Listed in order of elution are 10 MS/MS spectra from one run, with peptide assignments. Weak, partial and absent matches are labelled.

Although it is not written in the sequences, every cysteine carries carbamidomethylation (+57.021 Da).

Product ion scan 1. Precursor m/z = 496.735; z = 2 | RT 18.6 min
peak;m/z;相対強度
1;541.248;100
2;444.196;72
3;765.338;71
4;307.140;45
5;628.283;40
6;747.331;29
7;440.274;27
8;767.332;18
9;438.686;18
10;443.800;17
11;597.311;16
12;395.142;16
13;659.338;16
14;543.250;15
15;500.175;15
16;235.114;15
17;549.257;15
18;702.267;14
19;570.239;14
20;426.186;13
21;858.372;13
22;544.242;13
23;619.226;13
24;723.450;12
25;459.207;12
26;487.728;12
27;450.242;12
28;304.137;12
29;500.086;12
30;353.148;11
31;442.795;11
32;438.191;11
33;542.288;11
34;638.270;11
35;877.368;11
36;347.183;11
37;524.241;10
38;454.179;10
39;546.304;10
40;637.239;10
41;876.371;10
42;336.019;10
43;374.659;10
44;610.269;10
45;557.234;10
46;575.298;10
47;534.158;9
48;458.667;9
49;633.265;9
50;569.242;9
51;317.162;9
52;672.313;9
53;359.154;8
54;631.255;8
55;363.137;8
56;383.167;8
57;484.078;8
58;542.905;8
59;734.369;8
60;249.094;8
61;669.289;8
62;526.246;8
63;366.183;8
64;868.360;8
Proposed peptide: VQHSPHCK (prob. 99%)
Modifications: only the fixed ones; Share of listed intensity explained: 47%; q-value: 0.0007; Neutral mass: 991.455 Da
Fragment assignments:
ion	m/z
y2	307.140
b3-H2O	347.183
y6-NH3^2+	374.659
y6^2+	383.167
y3-H2O	426.186
y7-H2O^2+	438.191
y7-NH3^2+	438.686
y3	444.196
internal-HSPH	459.207
parent-H2O^2+	487.728
y4	541.248
y5-H2O	610.269
y5	628.283
y6-H2O	747.331
y6	765.338
y7-NH3	876.371
y7-NH3 13C	877.368

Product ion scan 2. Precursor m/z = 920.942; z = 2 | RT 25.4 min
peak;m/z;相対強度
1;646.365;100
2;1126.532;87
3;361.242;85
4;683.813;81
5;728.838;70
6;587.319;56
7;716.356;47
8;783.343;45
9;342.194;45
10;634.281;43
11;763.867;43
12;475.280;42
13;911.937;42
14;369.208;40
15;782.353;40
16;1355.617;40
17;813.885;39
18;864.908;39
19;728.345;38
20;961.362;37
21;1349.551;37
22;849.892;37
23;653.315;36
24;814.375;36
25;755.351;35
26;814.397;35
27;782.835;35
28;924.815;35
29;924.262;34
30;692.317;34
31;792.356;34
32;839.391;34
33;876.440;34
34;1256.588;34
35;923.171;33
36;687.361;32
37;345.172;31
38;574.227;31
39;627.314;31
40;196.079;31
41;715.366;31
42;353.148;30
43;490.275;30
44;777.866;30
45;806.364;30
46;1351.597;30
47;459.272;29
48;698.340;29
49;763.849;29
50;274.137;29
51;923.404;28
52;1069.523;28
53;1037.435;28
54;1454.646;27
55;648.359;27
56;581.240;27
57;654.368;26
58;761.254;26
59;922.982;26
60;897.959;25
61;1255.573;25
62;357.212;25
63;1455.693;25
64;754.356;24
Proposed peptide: LTTAAQEGGHNDGVETIK (prob. 90%)
Modifications: none; Share of listed intensity explained: 42%; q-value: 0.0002; Neutral mass: 1839.869 Da
Fragment assignments:
ion	m/z
internal-TTA	274.137
internal-TTAA	345.172
y3	361.242
b4-H2O	369.208
y4	490.275
y6	646.365
y13-NH3^2+	683.813
a7	687.361
y13^2+	692.317
b7-NH3	698.340
b7	715.366
y15-H2O^2+	754.356
b8-NH3	755.351
b16-H2O^2+	782.353
b16-NH3^2+	782.835
b16-NH3^2+ 13C	783.343
y16^2+	813.885
b17-NH3^2+	839.391
parent-H2O^2+	911.937
y10	1069.523
y11	1126.532
y12	1255.573
b14	1351.597
y14	1454.646

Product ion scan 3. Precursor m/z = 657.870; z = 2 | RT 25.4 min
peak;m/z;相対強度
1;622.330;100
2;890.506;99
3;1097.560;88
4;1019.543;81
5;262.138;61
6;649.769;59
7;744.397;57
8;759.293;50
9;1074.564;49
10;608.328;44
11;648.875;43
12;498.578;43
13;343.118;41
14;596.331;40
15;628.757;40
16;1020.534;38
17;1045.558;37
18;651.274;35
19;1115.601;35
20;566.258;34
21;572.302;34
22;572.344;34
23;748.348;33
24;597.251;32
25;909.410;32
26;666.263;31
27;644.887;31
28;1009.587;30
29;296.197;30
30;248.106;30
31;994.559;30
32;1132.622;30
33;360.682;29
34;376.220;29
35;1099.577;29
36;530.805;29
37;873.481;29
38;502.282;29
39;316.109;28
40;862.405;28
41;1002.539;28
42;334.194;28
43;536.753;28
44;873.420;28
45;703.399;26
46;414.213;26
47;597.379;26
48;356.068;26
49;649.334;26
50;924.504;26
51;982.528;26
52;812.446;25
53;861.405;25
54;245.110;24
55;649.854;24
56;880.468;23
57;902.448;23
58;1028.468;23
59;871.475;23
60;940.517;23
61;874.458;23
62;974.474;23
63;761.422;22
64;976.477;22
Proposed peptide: VT[Dehydrated]LEYRPVIDK (prob. 90%)
Modifications: dehydration on T2; Share of listed intensity explained: 22%; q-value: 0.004; Neutral mass: 1313.725 Da
Fragment assignments:
ion	m/z
y2-NH3	245.110
y2	262.138
b3	296.197
y10^2+	608.328
b6	744.397
y7-NH3	873.481
y7	890.506
b8	940.517
y8	1019.543
y9-NH3	1115.601
y9	1132.622

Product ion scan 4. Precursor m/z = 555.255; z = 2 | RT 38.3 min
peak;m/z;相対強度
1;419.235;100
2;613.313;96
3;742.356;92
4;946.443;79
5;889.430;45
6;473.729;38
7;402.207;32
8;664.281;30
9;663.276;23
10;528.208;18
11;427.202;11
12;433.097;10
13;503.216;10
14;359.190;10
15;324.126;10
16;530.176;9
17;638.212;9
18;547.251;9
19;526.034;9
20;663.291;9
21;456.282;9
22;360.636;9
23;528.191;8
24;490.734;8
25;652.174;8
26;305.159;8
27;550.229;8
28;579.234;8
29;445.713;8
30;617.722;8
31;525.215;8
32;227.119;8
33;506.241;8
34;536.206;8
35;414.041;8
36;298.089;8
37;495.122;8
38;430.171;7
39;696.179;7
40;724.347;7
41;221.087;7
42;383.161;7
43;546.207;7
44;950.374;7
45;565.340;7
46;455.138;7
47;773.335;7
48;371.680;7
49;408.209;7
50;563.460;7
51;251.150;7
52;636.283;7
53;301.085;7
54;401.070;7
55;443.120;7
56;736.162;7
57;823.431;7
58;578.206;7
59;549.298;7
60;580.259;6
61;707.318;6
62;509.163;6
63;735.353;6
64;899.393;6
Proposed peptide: YGFEGHPFR (prob. 99%)
Modifications: none; Share of listed intensity explained: 54%; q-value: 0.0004; Neutral mass: 1108.495 Da
Fragment assignments:
ion	m/z
b2	221.087
y2-NH3	305.159
internal-EGH	324.126
y6^2+	371.680
y3-NH3	402.207
y3	419.235
y8^2+	473.729
b5-H2O	536.206
y5	613.313
y6-H2O	724.347
y6	742.356
y7	889.430
y8	946.443

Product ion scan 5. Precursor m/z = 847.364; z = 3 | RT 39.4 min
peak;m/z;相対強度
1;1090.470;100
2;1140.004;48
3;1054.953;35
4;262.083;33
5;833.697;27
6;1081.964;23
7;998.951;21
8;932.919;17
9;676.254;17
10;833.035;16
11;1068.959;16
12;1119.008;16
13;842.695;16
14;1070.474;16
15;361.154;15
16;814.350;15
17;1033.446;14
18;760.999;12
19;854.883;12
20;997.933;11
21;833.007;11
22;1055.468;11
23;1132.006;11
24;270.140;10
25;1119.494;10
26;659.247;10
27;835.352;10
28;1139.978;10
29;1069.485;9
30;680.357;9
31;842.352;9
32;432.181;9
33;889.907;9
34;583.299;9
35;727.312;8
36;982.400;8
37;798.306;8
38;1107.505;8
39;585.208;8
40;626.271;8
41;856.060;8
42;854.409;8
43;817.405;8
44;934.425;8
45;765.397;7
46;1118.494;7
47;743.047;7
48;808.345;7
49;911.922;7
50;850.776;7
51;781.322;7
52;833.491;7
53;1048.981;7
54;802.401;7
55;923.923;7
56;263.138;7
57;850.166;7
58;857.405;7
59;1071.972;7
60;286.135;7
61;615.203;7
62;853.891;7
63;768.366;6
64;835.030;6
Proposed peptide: TCVADESAENCDK[Carbamyl]SLHTLFGDK (prob. 25%)
Neutral mass: 2539.070 Da
Fragment assignments:
ion	m/z
b2	262.083
internal-VAD	286.135
b3	361.154
b6	676.254
y6	680.357
y19^3+	727.312
y7	817.405
y14^2+	853.891
y16-H2O^2+	923.923
y16^2+	932.919
y18^2+	1054.953
y19-NH3^2+	1081.964
y19^2+	1090.470
b20^2+	1139.978
y20^2+	1140.004

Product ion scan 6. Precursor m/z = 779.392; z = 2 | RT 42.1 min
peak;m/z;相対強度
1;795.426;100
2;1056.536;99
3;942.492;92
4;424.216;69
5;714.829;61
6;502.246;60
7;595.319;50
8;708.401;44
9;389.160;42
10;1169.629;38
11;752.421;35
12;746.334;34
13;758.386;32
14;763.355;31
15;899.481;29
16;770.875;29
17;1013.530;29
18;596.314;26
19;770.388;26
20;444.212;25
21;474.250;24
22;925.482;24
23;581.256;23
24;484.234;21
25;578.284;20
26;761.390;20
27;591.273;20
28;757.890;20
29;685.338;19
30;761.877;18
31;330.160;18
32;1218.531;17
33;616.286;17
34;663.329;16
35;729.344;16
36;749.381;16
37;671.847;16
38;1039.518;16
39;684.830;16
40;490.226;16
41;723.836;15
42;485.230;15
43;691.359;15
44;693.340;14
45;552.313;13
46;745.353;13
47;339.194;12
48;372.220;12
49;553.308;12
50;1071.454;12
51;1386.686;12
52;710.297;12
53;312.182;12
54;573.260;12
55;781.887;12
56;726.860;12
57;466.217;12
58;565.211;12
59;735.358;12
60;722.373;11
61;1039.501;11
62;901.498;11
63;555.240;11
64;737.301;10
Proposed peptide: ATTDLNFSLK[Carbamyl]NYK (prob. 90%)
Modifications: carbamylation on K10; Share of listed intensity explained: 60%; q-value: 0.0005; Neutral mass: 1556.769 Da
Fragment assignments:
ion	m/z
internal-TDL	330.160
internal-SLK[Carbamyl]	372.220
b4	389.160
y3	424.216
a5	474.250
b5-H2O	484.234
internal-DLNF	490.226
b5	502.246
y4-NH3	578.284
y4	595.319
b6	616.286
y11-NH3^2+	684.830
y11-NH3^2+ 13C	685.338
y5-NH3	691.359
y11^2+	693.340
y5	708.401
y12-NH3^2+	735.358
b7-H2O	745.353
b7-NH3	746.334
b7	763.355
parent-H2O^2+	770.388
parent-NH3^2+	770.875
y6	795.426
y7-NH3	925.482
y7	942.492
y8-NH3	1039.518
y8	1056.536
y9	1169.629

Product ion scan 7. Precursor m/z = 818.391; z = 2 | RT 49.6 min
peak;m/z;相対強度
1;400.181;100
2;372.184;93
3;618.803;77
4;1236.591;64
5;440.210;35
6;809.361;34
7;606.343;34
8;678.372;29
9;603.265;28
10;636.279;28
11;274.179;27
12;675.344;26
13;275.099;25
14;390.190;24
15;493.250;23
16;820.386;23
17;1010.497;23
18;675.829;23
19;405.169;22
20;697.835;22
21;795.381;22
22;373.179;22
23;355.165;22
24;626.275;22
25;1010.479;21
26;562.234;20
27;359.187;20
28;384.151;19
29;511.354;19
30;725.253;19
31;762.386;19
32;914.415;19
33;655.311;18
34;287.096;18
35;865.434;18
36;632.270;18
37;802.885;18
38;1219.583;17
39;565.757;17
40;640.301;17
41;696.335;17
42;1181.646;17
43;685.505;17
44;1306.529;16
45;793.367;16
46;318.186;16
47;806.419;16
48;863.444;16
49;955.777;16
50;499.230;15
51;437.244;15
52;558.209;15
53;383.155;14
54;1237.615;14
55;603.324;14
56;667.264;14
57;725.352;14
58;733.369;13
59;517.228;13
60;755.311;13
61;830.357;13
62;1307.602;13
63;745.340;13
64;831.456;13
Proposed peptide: N[Deamidated]GNLPEFGEAISTASK (prob. 70%); else NGN[Deamidated]LPEFGEAISTASK (prob. 10%)
Neutral mass: 1634.767 Da
Fragment assignments, assuming the first:
ion	m/z
b3	287.096
a4	372.184
b4-NH3	383.155
b4	400.181
y5	493.250
y6	606.343
y12^2+	618.803
b6	626.275
y13^2+	675.344
y8	806.419
b8	830.357
y9	863.444
y10	1010.497
y12-NH3	1219.583
y12	1236.591

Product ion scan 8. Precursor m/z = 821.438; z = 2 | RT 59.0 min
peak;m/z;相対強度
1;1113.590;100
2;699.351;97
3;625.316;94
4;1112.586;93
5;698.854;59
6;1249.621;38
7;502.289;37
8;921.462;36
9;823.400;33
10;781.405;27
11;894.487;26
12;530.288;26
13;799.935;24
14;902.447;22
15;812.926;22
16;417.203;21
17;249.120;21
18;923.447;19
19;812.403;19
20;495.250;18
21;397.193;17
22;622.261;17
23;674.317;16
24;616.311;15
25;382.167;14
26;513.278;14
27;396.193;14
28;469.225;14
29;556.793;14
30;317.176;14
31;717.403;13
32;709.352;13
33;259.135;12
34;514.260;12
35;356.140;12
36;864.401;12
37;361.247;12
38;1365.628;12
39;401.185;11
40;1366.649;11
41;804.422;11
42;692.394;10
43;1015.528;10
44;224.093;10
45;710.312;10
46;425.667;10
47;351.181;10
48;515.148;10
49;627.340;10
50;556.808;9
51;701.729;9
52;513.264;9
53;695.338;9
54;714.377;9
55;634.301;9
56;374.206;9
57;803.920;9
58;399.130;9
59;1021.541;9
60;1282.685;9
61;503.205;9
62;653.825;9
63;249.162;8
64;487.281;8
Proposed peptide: SK[Carbamyl]TGLPLSTYFSAVK (prob. 75%); else [Carbamyl]-SKTGLPLSTYFSAVK (prob. 10%)
Neutral mass: 1640.861 Da
Fragment assignments, assuming the first:
ion	m/z
b2	259.135
b4	417.203
a5	502.289
b5-NH3	513.264
b5	530.288
y10^2+	556.808
b6	627.340
b13^2+	698.854
b13^2+ 13C	699.351
internal-PLSTYF	709.352
y6	714.377
parent-NH3^2+	812.926
y8	902.447
y9	1015.528
y10	1112.586
y10 13C	1113.590
y12	1282.685

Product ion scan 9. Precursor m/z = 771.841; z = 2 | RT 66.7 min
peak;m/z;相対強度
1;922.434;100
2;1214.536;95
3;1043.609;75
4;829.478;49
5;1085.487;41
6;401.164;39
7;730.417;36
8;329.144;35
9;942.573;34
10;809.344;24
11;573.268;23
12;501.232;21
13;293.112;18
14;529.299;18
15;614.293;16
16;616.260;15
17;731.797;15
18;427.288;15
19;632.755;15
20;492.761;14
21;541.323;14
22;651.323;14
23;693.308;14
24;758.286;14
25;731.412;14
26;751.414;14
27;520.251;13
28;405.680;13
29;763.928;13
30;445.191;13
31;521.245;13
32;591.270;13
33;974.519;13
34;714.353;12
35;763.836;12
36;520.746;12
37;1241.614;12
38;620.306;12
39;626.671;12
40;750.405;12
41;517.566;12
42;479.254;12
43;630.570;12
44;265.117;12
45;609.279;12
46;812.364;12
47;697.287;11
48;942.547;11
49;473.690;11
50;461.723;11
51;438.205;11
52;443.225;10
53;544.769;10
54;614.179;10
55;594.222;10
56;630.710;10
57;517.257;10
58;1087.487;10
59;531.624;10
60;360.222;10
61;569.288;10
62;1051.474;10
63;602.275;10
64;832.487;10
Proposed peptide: HPPTFDNLYEYF (prob. 50%)
Neutral mass: 1541.667 Da
Fragment assignments:
ion	m/z
y2	329.144
internal-PPTF	443.225
b8^2+	461.723
b7	809.344
b8	922.434
b9	1085.487
b10	1214.536

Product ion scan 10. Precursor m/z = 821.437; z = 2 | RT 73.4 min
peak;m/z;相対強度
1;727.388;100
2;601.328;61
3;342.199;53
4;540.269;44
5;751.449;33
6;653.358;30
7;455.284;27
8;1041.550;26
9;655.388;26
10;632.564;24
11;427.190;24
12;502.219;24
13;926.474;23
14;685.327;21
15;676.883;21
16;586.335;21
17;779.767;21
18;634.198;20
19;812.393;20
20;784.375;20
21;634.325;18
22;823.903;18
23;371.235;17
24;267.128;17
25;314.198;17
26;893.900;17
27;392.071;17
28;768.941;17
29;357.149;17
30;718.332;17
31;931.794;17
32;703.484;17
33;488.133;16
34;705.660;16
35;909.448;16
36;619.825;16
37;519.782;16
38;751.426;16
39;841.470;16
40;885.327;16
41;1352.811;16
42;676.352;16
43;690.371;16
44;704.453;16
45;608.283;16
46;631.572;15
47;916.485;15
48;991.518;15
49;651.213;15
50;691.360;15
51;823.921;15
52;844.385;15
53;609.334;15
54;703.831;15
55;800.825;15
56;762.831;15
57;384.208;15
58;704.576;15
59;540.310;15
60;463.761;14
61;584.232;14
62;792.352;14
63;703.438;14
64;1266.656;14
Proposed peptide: EVILSGGAINSPQLLM (prob. 65%)
Neutral mass: 1640.859 Da
Fragment assignments:
ion	m/z
b3	342.199
internal-NSPQ	427.190
b4	455.284
y5	601.328
b8	727.388
b11	1041.550
b13	1266.656

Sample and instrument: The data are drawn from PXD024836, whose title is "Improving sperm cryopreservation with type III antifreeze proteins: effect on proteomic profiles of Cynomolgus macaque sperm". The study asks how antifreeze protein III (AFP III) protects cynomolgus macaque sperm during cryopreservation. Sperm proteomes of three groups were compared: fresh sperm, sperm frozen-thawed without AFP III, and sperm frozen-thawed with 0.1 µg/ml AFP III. Sample conditions: organism: Macaca fascicularis; material: sperm. Protease for the digest: trypsin. What were the spectra measured on? timsTOF Pro.